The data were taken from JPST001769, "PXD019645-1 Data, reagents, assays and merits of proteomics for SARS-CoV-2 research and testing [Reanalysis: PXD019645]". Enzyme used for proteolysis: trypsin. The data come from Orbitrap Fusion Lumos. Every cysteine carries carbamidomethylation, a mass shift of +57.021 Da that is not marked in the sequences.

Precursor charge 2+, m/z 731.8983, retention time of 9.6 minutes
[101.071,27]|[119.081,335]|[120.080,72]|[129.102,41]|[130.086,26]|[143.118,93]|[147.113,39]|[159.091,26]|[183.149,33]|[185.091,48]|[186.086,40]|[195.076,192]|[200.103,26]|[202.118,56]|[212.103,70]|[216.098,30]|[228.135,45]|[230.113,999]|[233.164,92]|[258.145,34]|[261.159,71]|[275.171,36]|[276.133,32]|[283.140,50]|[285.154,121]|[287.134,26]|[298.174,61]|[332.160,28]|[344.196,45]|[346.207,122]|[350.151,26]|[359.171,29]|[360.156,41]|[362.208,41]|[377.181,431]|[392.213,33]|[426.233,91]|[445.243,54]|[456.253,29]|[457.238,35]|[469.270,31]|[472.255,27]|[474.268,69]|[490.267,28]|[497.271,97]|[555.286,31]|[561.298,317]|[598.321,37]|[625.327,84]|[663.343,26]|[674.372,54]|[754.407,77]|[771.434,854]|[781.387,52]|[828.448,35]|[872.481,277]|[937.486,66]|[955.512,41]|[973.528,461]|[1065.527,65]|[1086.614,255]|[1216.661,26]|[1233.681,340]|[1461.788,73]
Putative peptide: TQFLTTPISQAQK, 0.99
Elemental formula: C65H107N17O21; Error: -0.5 ppm; Bond coverage: 10 of 12; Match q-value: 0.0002; Precursor neutral mass: 1461.782 Da; Residues whose order the peaks leave open: T1-Q2, P7-I8
Matched peaks: 230.11 b2 | 771.43 y7 | 973.53 y9 | 377.18 b3 | 1233.68 y11 | 561.30 y5 | 872.48 y8 | 1086.61 y10 | 346.21 y3 | 497.27 internal PISQA | 233.16 internal FL-28 | 426.23 internal PISQ | 625.33 internal PISQAQ | 754.41 y7-17 | 120.08 imm. F | 261.16 internal FL | 212.10 b2-18 | 474.27 y4 | 298.17 internal PIS | 202.12 a2 | 344.20 internal FLT-18 | 955.51 y9-18 | 360.16 b3-17 | 129.10 y1-18 | 362.21 internal FLT | 147.11 y1 | 275.17 y2 | 457.24 y4-17 | 258.15 y2-17 | 276.13 internal QF | 216.10 internal SQ | 359.17 b3-18 | 456.25 y4-18 | 490.27 b4 | 472.26 b4-18 | 101.07 imm. Q | 1216.66 y11-17 | 287.13 internal SQA | 200.10 internal QA | 130.09 y1-17